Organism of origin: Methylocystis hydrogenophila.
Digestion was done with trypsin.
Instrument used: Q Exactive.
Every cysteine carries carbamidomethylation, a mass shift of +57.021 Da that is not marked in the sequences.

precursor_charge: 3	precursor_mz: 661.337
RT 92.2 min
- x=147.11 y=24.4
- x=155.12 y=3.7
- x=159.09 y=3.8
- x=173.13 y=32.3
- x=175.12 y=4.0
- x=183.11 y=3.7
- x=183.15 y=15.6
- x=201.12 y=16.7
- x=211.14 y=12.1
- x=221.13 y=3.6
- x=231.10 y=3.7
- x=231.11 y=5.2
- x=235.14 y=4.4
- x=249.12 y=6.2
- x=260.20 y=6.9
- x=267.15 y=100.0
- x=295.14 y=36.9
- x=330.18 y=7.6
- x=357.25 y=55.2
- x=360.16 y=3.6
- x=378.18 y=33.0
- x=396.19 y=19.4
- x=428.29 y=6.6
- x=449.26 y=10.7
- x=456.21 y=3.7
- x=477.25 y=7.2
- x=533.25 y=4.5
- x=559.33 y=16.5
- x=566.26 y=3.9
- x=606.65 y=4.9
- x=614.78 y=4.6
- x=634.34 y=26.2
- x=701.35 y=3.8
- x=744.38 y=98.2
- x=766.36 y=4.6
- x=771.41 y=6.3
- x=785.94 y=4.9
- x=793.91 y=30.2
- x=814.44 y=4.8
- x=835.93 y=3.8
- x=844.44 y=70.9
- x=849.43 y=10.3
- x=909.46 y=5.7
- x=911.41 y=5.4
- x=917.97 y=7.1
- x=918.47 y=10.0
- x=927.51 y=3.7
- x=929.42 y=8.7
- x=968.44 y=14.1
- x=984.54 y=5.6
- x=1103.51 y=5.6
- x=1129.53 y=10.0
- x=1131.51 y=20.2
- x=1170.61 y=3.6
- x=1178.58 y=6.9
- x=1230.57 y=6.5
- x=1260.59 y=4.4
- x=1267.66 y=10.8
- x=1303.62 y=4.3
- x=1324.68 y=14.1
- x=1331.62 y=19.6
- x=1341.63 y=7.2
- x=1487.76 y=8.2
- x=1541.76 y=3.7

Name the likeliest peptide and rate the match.
FFTVYGPWGRPDMAPLK - 0.99

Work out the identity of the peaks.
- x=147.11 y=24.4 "y1"
- x=155.12 y=3.7 "?"
- x=159.09 y=3.8 "immonium W"
- x=173.13 y=32.3 "internal-TV-28"
- x=175.12 y=4.0 "?"
- x=183.11 y=3.7 "internal-TV-18"
- x=183.15 y=15.6 "internal-PL-28"
- x=201.12 y=16.7 "internal-TV"
- x=211.14 y=12.1 "internal-PL"
- x=221.13 y=3.6 "internal-FT-28"
- x=231.10 y=3.7 "?"
- x=231.11 y=5.2 "internal-FT-18"
- x=235.14 y=4.4 "?"
- x=249.12 y=6.2 "internal-FT"
- x=260.20 y=6.9 "y2"
- x=267.15 y=100.0 "a2"
- x=295.14 y=36.9 "b2"
- x=330.18 y=7.6 "?"
- x=357.25 y=55.2 "y3"
- x=360.16 y=3.6 "?"
- x=378.18 y=33.0 "b3-18"
- x=396.19 y=19.4 "b3"
- x=428.29 y=6.6 "y4"
- x=449.26 y=10.7 "?"
- x=456.21 y=3.7 "?"
- x=477.25 y=7.2 "b4-18"
- x=533.25 y=4.5 "?"
- x=559.33 y=16.5 "y5"
- x=566.26 y=3.9 "?"
- x=606.65 y=4.9 "?"
- x=614.78 y=4.6 "?"
- x=634.34 y=26.2 "y11^2"
- x=701.35 y=3.8 "?"
- x=744.38 y=98.2 "y13^2"
- x=766.36 y=4.6 "?"
- x=771.41 y=6.3 "y7"
- x=785.94 y=4.9 "?"
- x=793.91 y=30.2 "y14^2"
- x=814.44 y=4.8 "?"
- x=835.93 y=3.8 "y15-17^2"
- x=844.44 y=70.9 "y15^2"
- x=849.43 y=10.3 "?"
- x=909.46 y=5.7 "?"
- x=911.41 y=5.4 "?"
- x=917.97 y=7.1 "y16^2"
- x=918.47 y=10.0 "y16^2 M+1"
- x=927.51 y=3.7 "y8"
- x=929.42 y=8.7 "?"
- x=968.44 y=14.1 "?"
- x=984.54 y=5.6 "y9"
- x=1103.51 y=5.6 "?"
- x=1129.53 y=10.0 "?"
- x=1131.51 y=20.2 "?"
- x=1170.61 y=3.6 "y10"
- x=1178.58 y=6.9 "?"
- x=1230.57 y=6.5 "?"
- x=1260.59 y=4.4 "?"
- x=1267.66 y=10.8 "y11"
- x=1303.62 y=4.3 "?"
- x=1324.68 y=14.1 "y12"
- x=1331.62 y=19.6 "?"
- x=1341.63 y=7.2 "?"
- x=1487.76 y=8.2 "y13"
- x=1541.76 y=3.7 "?"

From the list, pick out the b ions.
b2 and b3.

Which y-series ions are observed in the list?
y1, y2, y3, y4, y5, y7, y8, y9, y10, y11, y12, y13, y14, y15 and y16.